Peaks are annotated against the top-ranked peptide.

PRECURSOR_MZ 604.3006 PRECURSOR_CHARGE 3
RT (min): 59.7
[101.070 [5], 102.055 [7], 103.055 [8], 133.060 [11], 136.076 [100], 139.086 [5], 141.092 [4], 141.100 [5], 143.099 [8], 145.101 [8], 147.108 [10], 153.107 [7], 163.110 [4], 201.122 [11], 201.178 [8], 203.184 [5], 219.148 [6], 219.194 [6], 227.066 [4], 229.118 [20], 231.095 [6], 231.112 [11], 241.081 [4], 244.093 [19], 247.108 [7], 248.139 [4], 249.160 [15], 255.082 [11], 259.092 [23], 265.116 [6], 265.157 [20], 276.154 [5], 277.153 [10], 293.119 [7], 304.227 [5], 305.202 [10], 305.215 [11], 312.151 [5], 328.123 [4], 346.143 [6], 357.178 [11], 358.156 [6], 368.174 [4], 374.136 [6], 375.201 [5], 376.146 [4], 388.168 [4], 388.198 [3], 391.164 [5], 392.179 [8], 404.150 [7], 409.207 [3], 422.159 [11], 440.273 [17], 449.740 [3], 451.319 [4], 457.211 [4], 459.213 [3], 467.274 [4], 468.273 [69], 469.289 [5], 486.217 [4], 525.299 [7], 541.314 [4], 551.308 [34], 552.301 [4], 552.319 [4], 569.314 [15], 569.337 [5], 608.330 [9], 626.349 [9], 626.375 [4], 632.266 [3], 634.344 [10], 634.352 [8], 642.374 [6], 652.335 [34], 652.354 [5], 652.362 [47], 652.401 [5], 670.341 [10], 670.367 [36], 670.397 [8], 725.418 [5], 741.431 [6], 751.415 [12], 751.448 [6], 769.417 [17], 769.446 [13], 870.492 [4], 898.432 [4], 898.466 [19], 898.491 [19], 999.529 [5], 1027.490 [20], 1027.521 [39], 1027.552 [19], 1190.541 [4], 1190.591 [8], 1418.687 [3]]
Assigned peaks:
* 265.157 = y2
* 468.273 = b1
* 569.314 = b2
* 670.367 = b3
* 769.446 = b4
* 898.491 = b5
* 1027.521 = b6
* 1190.591 = b7
* 1418.687 = b9
* 375.201 = y3-H2O
* 551.308 = b2-H2O
* 652.362 = b3-H2O
* 751.415 = b4-H2O
* 440.273 = a1
* 642.374 = a3
* 999.529 = a6
* 201.122 = internal TV
* 229.118 = internal VE
* 231.095 = internal EE-CO
* 241.081 = internal EE-H2O
* 244.093 = internal DQ
* 249.160 = internal YL-CO
* 259.092 = internal EE
* 277.153 = internal YL
* 357.178 = internal LDQ
* 392.179 = internal YLD
* 101.070 = imm(Q)
* 102.055 = imm(E)
* 136.076 = imm(Y)
Interpretation: (+304.21)-YTTVEEYLDQFV, secure, 99%
PTMs: an iTRAQ 8-plex tag on the N-terminus | Calculated monoisotopic mass: 1809.8980 Da | Precursor error: -9.9 ppm | Bonds covered: 9 of 11 | Order taken from the database: L8-D9, F11-V12

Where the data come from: The biological material was derived from Arachis hypogaea. Sample details: run type: fraction series; material: shell; extract: high-pH reversed-phase peptide fraction; itraq channels: mixed treatment conditions. The digestion used trypsin. Data were collected on TripleTOF 5600.